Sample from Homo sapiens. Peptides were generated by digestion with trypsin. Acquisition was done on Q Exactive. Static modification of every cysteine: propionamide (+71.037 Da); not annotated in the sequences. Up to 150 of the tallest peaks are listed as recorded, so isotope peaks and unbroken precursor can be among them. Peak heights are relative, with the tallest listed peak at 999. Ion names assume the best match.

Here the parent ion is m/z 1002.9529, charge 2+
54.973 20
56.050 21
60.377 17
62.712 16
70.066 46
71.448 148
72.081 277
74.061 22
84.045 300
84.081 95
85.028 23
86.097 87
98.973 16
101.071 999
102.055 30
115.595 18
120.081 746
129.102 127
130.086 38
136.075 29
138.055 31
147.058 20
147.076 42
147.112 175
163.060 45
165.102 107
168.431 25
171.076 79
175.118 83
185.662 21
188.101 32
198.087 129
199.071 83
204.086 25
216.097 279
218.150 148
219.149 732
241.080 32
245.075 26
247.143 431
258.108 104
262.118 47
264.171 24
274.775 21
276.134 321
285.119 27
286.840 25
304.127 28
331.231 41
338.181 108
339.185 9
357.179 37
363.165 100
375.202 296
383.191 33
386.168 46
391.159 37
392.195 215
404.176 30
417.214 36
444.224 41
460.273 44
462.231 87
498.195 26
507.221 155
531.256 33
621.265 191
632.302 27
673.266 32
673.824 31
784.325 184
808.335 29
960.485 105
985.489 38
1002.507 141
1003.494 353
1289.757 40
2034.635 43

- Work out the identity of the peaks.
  {"147.112": "y1", "218.150": "y2", "392.195": "y3", "507.221": "y4", "621.265": "y5", "784.325": "y6", "247.143": "b2", "375.202": "b3", "462.231": "b4", "129.102": "y1-H2O", "130.086": "y1-NH3", "444.224": "b4-H2O", "531.256": "b5-H2O", "632.302": "b6-H2O", "219.149": "a2", "188.101": "QS-CO internal", "198.087": "QS-H2O internal", "216.097": "QS internal", "258.108": "QE internal", "276.134": "FQ internal", "357.179": "EQV internal", "363.165": "FQS internal", "386.168": "QEQ internal", "404.176": "QSST internal", "72.081": "imm V", "74.061": "imm T", "84.045": "imm E-H2O", "84.081": "imm K-NH3", "101.071": "imm Q", "102.055": "imm E", "120.081": "imm F", "136.075": "imm Y"}

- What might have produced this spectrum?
    VFQSSTSQEQVYNDCAK	almost certain

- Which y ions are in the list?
  y1, y2, y3, y4, y5 and y6.

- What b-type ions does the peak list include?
  b2, b3 and b4.

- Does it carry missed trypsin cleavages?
  No.

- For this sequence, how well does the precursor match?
  Using the theoretical m/z of 1002.9520, one obtains an error of +0.9 ppm.